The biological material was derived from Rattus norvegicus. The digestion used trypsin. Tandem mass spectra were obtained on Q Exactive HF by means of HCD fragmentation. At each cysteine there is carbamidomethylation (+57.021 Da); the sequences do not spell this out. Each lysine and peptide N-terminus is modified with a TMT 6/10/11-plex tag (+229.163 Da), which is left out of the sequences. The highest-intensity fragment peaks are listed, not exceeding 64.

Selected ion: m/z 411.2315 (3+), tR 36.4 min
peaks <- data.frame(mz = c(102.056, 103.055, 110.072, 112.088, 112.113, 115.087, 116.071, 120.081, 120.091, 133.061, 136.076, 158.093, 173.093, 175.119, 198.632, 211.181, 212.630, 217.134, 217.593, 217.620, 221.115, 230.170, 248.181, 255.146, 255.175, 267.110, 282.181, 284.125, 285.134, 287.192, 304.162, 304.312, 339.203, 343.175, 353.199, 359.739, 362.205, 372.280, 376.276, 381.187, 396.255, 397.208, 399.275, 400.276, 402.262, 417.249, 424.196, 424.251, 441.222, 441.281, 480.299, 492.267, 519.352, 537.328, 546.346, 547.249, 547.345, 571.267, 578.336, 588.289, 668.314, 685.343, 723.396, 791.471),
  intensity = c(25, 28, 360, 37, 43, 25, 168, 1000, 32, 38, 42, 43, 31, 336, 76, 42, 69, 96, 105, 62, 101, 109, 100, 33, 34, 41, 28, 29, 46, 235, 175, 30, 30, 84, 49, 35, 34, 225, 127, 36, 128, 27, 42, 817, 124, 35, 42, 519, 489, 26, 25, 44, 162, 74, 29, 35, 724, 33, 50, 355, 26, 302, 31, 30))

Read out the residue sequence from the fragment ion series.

In neutral form, the 3+ precursor at m/z 411.2315 has a mass of 1230.673 Da.

y series, C-terminal end first, starting from the mass of water plus a proton (19.018):
y1 175.119: +156.101 = R
y2 304.162: +129.043 = a gap consistent with E
y3 441.222: +137.060 = H
y4 588.289: +147.067 = F
y5 685.343: +97.054 = P
Intact peptide (MH+) less the final y ion: 546.34 = a stretch of undetermined residues

b series from the N-terminal end, starting value H+ (1.007):
b1 287.192: +286.185 = G with the terminal +229.16
b2 400.276: +113.084 = L/I
b3 547.345: +147.069 = F
b5 791.471: +244.126 = a gap that may be F + P, or L/I + M (this step gives no order)
Whole peptide (MH+, less water) minus the last b ion: 422.20 = a stretch of undetermined residues

Reading, N- to C-terminus: GLFPFH[129.043 Da]R (unresolved stretches are given as masses). Mass does not tell L from I, so L stands for either.

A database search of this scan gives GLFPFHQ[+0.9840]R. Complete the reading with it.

Q[+0.9840] weighs 129.043, for the gap of 129.043.
Total: 1230.671 Da calculated, 1230.673 Da from the precursor.

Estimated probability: 99%
Peak assignments:
110.072 Imm-H
112.088 Imm-R-17
120.081 Imm-F
158.093 y1-17
175.119 y1
221.115 y3^2+
230.170 tag ion
267.110 int HQ[+0.9840]
285.134 int FH
287.192 b1
304.162 y2
343.175 y5^2+
372.280 a2
400.276 b2
424.196 y3-17
441.222 y3
519.352 a3
547.345 b3
571.267 y4-17
588.289 y4
668.314 y5-17
685.343 y5
791.471 b5